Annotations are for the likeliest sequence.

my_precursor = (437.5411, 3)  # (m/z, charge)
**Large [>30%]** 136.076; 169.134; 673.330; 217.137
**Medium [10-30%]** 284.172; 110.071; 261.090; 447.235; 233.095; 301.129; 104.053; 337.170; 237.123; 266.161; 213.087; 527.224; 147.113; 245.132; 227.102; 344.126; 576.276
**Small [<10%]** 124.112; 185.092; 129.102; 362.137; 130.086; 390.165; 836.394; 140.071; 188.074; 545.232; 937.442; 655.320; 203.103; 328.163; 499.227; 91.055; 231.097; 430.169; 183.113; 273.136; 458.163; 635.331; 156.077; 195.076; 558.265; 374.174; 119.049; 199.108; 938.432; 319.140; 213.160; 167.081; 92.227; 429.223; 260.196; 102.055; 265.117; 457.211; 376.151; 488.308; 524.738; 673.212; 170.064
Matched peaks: 136.076 [immonium Y], 673.330 [y5], 217.137 [a2], 284.172 [y2], 110.071 [immonium H], 261.090 [int(ME)], 447.235 [y3], 233.095 [int(ME-CO)], 301.129 [int(YH)], 104.053 [immonium M], 337.170 [y5(2+)], 237.123 [int(TY-CO)], 266.161 [y2-H2O], 213.087 [int(ET-H2O)], 527.224 [int(PEYH)], 147.113 [y1], 245.132 [b2], 227.102 [int(PE)], 344.126 [int(MET-H2O)], 576.276 [y4], 129.102 [y1-H2O], 362.137 [int(MET)], 130.086 [y1-NH3], 390.165 [int(YPE)], 836.394 [y6], 937.442 [y7], 655.320 [y5-H2O], 203.103 [int(ET-CO)], 328.163 [y5-H2O(2+)], 231.097 [int(ET)], 430.169 [int(EYH)], 273.136 [int(YH-CO)], 558.265 [y4-H2O], 374.174 [b3], 199.108 [int(PE-CO)], 429.223 [y3-H2O], 102.055 [immonium E], 265.117 [int(TY)], 457.211 [b4-H2O], 524.738 [y8-H2O(2+)]
Best candidate: LMETYPEYHK (almost certain, 99%)
Mods: none | Elemental formula: C60H87N13O18S | Theoretical neutral mass: 1309.6013 Da | Precursor mass error: +0.1 ppm | Cleavages seen: 8 of 9 | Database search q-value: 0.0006 | Species: Drosophila melanogaster | Precursor neutral mass: 1309.601 Da | Residues the ladder does not order: L1-M2

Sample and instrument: This one is from Drosophila melanogaster. Experimental condition: material: larval hemolymph; genotype: fat body Mgat2-V5-TurboID (Golgi-targeted); treatment: wing disc ablation. The digesting enzyme was trypsin. The instrument in this experiment was Q Exactive; ions were fragmented by HCD.